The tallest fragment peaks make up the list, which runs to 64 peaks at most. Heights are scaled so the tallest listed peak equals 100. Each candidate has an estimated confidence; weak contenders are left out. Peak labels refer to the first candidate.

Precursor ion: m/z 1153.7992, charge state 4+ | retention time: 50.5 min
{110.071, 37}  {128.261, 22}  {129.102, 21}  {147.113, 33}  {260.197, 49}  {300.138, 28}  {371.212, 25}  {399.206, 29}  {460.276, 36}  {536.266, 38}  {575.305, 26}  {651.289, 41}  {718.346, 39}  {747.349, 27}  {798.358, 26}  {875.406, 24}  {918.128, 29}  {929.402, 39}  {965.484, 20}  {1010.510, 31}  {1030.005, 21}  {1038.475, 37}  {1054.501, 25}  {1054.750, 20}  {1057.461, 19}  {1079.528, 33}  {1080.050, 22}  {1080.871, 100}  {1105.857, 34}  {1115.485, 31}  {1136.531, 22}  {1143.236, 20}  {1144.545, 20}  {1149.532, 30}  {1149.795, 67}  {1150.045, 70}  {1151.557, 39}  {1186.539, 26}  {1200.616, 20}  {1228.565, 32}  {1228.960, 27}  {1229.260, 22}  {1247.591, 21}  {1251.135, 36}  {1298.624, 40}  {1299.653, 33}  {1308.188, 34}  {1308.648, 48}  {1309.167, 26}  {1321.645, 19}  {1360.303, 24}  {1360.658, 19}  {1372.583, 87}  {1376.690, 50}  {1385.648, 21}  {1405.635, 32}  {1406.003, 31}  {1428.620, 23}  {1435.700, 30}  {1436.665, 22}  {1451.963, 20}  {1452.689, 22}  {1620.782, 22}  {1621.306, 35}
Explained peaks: 147.113 is y1; 260.197 is y2; 460.276 is y4; 575.305 is y5; 747.349 is y7; 875.406 is y8; 1038.475 is y9; 1151.557 is y10; 1298.624 is y11; 1435.700 is y12; 718.346 is y12++; 965.484 is y17++; 1030.005 is y18++; 1079.528 is y19++; 1376.690 is y24++; 918.128 is y24+++; 1620.782 is y28++; 1080.871 is y28+++; 300.138 is b3; 399.206 is b4; 536.266 is b5; 651.289 is b6; 798.358 is b7; 929.402 is b8; 1115.485 is b9; 1186.539 is b10; 1372.583 is b12; 129.102 is y1-H2O; 1299.653 is y23-NH3++; 371.212 is a4; 1149.532 is p-NH3++++; 110.071 is immonium H
Top candidate: APMVHDFMWAADPDYIHDTLQVENGPLLHFLYQGDDAEIK
How sure: 99%
Molecular formula: C210H303N51O63S2
Monoisotopic mass: 4611.1515 Da
Precursor error: +3.5 ppm
Explained intensity: 56%
Backbone bonds with an ion: 23 of 39
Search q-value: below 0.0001
Protein match: Peptidase M1 membrane alanine aminopeptidase (Celly_1304, F0RH91)
Location: 259-298
Neutral mass: 4611.168 Da
Residues the ladder does not order: A1-M3, A11-D12, P13-I16, H17-Q21, N24-L28, G34-D35, A37-E38

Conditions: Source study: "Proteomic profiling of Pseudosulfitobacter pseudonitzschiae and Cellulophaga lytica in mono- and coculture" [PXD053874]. Species listed for the study: Cellulophaga lytica and Pseudosulfitobacter pseudonitzschiae. The sample: material: cells from agar colonies; medium: RMAR agar (1.2% agar). The proteins were cleaved with trypsin. Fragmentation was carried out by HCD, with Orbitrap Exploris 480 as the instrument.